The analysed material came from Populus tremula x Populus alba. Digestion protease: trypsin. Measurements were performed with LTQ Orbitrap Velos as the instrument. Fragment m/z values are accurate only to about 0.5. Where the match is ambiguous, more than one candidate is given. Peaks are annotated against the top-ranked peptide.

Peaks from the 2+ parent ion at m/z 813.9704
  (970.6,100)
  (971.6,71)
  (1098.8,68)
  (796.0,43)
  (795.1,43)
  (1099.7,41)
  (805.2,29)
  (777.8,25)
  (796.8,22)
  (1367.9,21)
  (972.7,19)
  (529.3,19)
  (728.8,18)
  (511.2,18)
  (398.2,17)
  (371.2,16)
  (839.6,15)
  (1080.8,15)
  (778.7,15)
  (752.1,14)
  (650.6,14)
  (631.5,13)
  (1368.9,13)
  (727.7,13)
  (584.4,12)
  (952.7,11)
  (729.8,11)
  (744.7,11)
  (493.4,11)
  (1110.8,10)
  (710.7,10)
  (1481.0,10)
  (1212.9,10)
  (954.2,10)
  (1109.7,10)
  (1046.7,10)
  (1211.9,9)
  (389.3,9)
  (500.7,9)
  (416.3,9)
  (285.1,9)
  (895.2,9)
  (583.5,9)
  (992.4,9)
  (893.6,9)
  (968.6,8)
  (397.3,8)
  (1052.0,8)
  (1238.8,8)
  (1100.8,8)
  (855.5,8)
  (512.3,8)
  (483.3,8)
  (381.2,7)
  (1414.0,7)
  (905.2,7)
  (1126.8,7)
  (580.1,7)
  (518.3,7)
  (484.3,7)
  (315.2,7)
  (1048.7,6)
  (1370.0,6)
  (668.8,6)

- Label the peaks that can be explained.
  389.3 y3 +ELK, 518.3 y4 +E, 631.5 y5 +L, 744.7 y6 +L, 970.6 y8 +PE, 1098.8 y9 +K, 1211.9 y10 +I, 416.3 b4, 529.3 b5 +I, 1109.7 b10, 1238.8 b11 +E, 1367.9 b12 +E, 1481.0 b13 +L, 371.2 y3-H2O, 952.7 y8-H2O, 1080.8 y9-H2O, 398.2 b4-H2O, 805.2 prec-H2O++, 971.6 y8 isotope, 1099.7 y9 isotope, 1368.9 b12 isotope

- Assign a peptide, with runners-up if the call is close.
  ITNSIKPELLEELK, probability 99%

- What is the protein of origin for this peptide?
  ATP synthase subunit alpha (atp1, A0A0A0UXY0, Populus trichocarpa), residues 471 to 484; number of other genes with the same peptide: 1.

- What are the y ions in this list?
  y3, y4, y5, y6, y8, y9 and y10.

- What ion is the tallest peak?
  m/z: 970.6 | Ion: y8 | Description: the last 8 residues (PELLEELK), charge 1+